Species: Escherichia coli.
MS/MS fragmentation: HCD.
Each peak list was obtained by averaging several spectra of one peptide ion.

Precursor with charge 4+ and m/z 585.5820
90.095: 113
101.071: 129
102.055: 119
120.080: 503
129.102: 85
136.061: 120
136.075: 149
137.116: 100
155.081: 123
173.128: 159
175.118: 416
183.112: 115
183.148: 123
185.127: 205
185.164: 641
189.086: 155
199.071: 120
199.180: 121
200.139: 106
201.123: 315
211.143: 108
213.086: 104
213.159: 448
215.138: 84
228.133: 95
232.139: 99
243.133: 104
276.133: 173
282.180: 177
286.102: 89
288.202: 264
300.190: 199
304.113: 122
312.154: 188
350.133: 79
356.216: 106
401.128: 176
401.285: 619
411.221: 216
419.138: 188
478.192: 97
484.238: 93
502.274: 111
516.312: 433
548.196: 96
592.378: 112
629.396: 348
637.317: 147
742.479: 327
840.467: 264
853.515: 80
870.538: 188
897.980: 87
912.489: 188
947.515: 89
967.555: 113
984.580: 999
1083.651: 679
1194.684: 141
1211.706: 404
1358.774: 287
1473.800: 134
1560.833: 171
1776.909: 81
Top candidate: TIK(+8)VLSESDFQVNQLLDILR (prob. 99%)
Modifications: a heavy SILAC label on K3
Elemental formula: C98[13C]6H175N25[15N]2O33
Theoretical neutral mass: 2338.2988 Da
Matched intensity: 72%
Cleavages seen: 15 of 19
Protein's organism: Escherichia coli
Residues the ladder does not order: T1-I2, K3-L5, S6-E7
Assignments: 101.071: immonium Q; 102.055: immonium E; 120.080: immonium F; 173.128: internal-LS-CO; 175.118: y1; 183.112: internal-LS-H2O; 185.164: internal-VL-CO; 200.139: internal-QV-CO; 201.123: internal-LS; 213.159: internal-VL; 215.138: b2; 228.133: internal-QV; 276.133: internal-FQ; 282.180: internal-VLS-H2O; 286.102: internal-SES-H2O; 288.202: y2; 300.190: internal-VLS; 304.113: internal-SES; 350.133: internal-SDF; 401.285: y3; 419.138: internal-SESD; 478.192: internal-SDFQ; 516.312: y4; 629.396: y5; 742.479: y6; 853.515: y7-NH3; 870.538: y7; 967.555: y8-NH3; 984.580: y8; 1083.651: y9; 1194.684: y10-NH3; 1211.706: y10; 1358.774: y11; 1473.800: y12; 1560.833: y13; 1776.909: y15